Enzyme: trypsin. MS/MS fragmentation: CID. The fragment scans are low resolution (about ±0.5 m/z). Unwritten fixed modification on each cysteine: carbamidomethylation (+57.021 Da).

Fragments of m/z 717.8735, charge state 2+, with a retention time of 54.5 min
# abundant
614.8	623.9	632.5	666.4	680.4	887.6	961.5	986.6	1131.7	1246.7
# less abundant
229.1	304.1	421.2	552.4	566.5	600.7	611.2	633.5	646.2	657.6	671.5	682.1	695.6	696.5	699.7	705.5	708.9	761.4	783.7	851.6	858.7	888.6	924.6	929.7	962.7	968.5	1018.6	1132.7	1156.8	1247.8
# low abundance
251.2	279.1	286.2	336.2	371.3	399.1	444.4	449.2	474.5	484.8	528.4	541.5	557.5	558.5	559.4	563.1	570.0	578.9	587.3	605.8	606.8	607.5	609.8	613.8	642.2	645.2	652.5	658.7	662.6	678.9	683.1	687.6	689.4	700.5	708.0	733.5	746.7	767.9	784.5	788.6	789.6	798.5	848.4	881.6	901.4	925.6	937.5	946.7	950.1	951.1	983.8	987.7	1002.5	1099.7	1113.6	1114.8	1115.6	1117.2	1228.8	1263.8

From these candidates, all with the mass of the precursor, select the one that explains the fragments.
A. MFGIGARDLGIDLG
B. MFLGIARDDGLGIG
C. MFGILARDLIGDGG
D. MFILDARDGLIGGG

A (MFGIGARDLGIDLG). Matching b and y ions: 22 for A, 12 for B, 12 for C and 8 for D.

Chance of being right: 99%
Annotated peaks:
ion	m/z
a2	251.2
y3	304.1
b3	336.2
a4	421.2
y6	587.3
b12^2	623.9
b13^2	680.4
p-H2O^2	708.9
b7	733.5
b8	848.4
b9	961.5
b9 iso1	962.7
y10	986.6
y10 iso1	987.7
b10	1018.6
y11	1099.7
b11-H2O	1113.6
b11	1131.7
b11 iso1	1132.7
y12	1156.8
b12-H2O	1228.8
b12	1246.7
b12 iso1	1247.8